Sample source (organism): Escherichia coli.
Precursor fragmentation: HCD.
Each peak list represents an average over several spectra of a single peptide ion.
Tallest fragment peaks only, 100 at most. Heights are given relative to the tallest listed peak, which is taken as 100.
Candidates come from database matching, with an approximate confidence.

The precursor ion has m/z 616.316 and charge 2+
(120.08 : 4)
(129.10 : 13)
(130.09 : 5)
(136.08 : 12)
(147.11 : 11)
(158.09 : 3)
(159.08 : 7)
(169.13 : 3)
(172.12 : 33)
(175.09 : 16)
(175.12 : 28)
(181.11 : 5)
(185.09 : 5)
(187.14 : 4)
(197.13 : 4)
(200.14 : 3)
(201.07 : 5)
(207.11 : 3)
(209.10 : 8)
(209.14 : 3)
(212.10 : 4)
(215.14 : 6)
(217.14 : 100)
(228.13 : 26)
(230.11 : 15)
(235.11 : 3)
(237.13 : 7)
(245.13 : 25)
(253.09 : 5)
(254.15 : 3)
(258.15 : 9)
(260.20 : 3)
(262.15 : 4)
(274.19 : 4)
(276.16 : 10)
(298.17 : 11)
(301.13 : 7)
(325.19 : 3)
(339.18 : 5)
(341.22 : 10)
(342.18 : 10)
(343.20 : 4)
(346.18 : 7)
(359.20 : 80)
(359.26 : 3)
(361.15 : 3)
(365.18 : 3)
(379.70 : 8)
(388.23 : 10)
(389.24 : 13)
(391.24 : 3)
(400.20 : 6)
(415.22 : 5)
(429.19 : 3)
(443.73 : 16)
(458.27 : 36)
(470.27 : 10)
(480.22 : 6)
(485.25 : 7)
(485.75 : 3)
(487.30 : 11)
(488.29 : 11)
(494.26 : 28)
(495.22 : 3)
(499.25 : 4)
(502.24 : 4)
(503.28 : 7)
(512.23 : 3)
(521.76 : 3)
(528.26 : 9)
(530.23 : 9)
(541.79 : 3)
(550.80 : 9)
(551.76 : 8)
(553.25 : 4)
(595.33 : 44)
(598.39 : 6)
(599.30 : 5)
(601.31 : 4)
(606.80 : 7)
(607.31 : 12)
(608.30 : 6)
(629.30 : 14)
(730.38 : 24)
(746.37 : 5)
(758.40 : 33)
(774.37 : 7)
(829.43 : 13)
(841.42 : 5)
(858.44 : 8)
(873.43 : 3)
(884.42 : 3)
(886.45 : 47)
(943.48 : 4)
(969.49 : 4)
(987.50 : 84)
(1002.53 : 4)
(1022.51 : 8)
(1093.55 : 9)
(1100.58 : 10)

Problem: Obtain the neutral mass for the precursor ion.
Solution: 1230.617 Da, found by subtracting 1.00728 from the m/z and multiplying the difference by 2.

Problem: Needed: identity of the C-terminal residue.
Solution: R, that is, arginine.

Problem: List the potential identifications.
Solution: MLTGAYHVPSR
Probability correct: 99%

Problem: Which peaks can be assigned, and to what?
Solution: {"y1": 175.12, "y2": 262.15, "y3": 359.20, "y4": 458.27, "y5": 595.33, "y5^2": 298.17, "y6": 758.40, "y6^2": 379.70, "y7": 829.43, "y7^2": 415.22, "y8": 886.45, "y8^2": 443.73, "y9": 987.50, "y9^2": 494.26, "y10": 1100.58, "y10^2": 550.80, "b2": 245.13, "b3": 346.18, "b7": 774.37, "b8": 873.43, "b9^2": 485.75, "y1-NH3": 158.09, "y3-NH3": 342.18, "y9-H2O": 969.49, "y9-H2O^2": 485.25, "y10-H2O^2": 541.79, "a2": 217.14, "a7": 746.37, "precursor-H2O^2": 607.31, "int TG": 159.08, "int VP-CO": 169.13, "int PS": 185.09, "int LT-CO": 187.14, "int VP": 197.13, "int AY-CO": 207.11, "int HV-CO": 209.14, "int TGA-H2O": 212.10, "int LT": 215.14, "int TGA": 230.11, "int AY": 235.11, "int HV": 237.13, "int YH": 301.13, "int LTGA": 343.20, "int YHV": 400.20, "int GAYH": 429.19, "imm(Y)": 136.08}

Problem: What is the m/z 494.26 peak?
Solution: For m/z 494.26, the assignment is y9^2: the last 9 residues (TGAYHVPSR), charge 2+.

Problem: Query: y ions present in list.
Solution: y1, y2, y3, y4, y5, y6, y7, y8, y9 and y10.